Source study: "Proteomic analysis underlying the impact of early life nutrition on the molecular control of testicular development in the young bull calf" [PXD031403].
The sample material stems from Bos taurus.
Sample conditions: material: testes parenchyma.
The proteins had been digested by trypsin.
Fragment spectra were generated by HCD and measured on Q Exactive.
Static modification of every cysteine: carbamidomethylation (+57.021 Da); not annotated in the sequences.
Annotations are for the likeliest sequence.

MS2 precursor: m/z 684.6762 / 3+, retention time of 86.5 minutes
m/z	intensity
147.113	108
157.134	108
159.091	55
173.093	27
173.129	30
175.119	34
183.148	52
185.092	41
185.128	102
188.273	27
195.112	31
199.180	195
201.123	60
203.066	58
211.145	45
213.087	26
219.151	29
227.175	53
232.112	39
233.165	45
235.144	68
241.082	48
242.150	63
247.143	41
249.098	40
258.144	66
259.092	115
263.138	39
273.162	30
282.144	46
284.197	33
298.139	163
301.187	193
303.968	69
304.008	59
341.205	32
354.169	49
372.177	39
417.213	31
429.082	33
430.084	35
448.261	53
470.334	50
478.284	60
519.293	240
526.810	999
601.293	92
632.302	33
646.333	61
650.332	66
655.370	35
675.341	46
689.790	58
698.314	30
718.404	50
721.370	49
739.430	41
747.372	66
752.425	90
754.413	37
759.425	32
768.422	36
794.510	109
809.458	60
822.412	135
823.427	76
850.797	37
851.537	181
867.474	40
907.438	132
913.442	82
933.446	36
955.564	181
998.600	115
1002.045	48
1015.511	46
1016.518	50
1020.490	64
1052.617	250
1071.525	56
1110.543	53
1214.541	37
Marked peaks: 147.113 y1 +K | 519.293 y5 | 650.332 y6 +M | 721.370 y7 +A | 822.412 y8 +T | 227.175 b2 +II | 284.197 b3 +G | 739.430 b7 | 933.446 y9-H2O | 1020.490 y10-H2O | 698.314 y14-NH3 2+ | 199.180 a2
Matches: {"IIGLDQVAGM[Oxidation]SETAMPGAFK": "90%"}
Chemical formula: C89H146N22O29S2
Precursor mass error: +0.0 ppm
From protein: Myosin-9 (MYH9, F1MQ37)
Residues: 618-637
Order not shown by the fragments: L4-V7, A8-E12, P16-F19
Probably mixed in: EEIFGPVQPILK (2+), giving 259.092 b2 | 372.177 b3 | 470.334 y4 | 794.510 y7 | 851.537 y8 | 998.600 y9